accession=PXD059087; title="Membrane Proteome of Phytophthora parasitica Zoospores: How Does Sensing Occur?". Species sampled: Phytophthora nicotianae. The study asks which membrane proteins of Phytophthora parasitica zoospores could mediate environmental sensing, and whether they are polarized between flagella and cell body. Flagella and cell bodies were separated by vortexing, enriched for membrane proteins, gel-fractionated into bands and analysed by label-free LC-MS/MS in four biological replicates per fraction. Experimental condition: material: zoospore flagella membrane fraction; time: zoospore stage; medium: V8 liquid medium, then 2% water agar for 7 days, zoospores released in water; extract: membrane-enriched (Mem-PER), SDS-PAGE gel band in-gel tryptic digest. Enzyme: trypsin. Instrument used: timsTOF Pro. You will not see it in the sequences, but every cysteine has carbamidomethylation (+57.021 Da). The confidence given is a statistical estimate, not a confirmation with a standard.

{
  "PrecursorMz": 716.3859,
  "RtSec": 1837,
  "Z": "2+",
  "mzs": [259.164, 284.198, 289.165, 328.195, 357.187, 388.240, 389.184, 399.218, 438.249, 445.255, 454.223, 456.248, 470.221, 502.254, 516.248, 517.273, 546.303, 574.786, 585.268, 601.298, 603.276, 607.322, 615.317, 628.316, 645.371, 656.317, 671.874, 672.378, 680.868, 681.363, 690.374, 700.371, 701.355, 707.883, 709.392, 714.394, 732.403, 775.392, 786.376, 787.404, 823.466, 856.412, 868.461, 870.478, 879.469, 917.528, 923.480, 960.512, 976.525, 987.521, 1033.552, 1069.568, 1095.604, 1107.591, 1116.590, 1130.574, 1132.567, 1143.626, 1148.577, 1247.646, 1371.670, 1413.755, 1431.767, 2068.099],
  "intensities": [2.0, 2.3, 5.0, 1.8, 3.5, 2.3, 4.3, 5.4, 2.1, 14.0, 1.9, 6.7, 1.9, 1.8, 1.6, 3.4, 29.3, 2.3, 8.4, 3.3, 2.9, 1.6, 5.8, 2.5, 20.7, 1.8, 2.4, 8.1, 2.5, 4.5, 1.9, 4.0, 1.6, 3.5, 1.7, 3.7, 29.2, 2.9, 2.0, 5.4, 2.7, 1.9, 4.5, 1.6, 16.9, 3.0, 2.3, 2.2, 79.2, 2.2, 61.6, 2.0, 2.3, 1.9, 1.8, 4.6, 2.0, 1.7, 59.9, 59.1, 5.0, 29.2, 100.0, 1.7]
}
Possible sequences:
- ALVDGPFSVTGVNR [secure]
Backbone bonds with an ion: 11 of 13
Source protein: 60S ribosomal protein L14-2 (AM587_10013705, W2FP08)
Protein positions: 36-49
Observed mass: 1430.757 Da
Identified fragments:
b3	284.198
y2	289.165
internal GPFS	389.184
y4	445.255
b5	456.248
y10^2	517.273
y5	546.303
y11^2	574.786
y12-H2O^2	615.317
y6	645.371
a7	672.378
y13^2	680.868
b7	700.371
y7-H2O	714.394
y7	732.403
b8	787.404
b9-H2O	868.461
y8	879.469
y9	976.525
b10	987.521
y10	1033.552
y11-H2O	1130.574
y11	1148.577
y12	1247.646
precursor	1431.767